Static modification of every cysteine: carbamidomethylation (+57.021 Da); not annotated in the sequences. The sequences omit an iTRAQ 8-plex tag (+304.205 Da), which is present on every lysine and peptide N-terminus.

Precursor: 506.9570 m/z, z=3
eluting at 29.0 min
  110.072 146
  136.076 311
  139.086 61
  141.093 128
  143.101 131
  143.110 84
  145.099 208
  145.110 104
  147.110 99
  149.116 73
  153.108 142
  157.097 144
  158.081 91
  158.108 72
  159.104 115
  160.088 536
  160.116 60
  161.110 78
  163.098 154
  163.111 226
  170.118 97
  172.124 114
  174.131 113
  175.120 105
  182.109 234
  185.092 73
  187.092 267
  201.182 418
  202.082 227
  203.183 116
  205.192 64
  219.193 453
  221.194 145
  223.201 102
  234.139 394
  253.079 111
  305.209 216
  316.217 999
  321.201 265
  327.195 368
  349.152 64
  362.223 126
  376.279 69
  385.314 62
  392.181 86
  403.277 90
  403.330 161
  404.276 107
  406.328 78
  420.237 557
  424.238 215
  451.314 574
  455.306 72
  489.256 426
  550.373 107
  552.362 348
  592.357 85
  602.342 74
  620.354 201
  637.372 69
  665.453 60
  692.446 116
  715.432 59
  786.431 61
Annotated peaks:
451.314: y1
552.362: y2
715.432: y3
420.237: b1
620.354: b3
489.256: b2-H2O
602.342: b3-H2O
786.431: b5-H2O
592.357: a3
136.076: imm(Y)
305.209: tag ion
Interpretation: DSLPSYTK
Probability: 98%
Modifications: only the fixed ones
Chemical formula: C54[13C]14H111N15[15N]2O21
Monoisotopic mass: 1517.8551 Da
Error: -3.9 ppm
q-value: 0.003
Neutral mass: 1517.849 Da

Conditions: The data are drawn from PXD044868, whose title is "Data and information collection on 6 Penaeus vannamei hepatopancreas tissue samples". The biological source of the sample is Penaeus vannamei. Sample conditions: material: hepatopancreas; treatment: white spot syndrome virus infection; time: 12 h post infection. Cleaved with trypsin. The mass spectrometer was Q Exactive HF.